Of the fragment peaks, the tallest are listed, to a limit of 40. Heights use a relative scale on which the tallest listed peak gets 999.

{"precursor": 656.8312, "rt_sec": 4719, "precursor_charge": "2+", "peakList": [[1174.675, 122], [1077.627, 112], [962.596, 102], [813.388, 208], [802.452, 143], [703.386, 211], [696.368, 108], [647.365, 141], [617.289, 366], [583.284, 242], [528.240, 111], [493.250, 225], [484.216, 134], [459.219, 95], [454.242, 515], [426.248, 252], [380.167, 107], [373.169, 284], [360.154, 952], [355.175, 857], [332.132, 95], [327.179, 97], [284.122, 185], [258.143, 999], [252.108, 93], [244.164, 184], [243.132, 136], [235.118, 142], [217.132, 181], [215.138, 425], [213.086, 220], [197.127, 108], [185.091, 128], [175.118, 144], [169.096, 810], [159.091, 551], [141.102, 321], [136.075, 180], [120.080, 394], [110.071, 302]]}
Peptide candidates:
* EIPAWVPFDPAA | 0.65
Observed mass: 1311.648 Da
Ion assignments:
y3 258.143
internal PFD 360.154
internal PAW 355.175
imm. W 159.091
internal PAWV 454.242
a2 215.138
imm. F 120.080
y6 617.289
y4 373.169
internal DPA 284.122
b2 243.132
internal PFDPA 528.240
b6 696.368
internal VPFD 459.219

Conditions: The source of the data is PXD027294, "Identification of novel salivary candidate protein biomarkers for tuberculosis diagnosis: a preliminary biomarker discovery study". Organism: Homo sapiens. Experimental condition: material: saliva. The peptides come from proteins digested with trypsin. Recorded with HCD fragmentation (instrument: Q Exactive).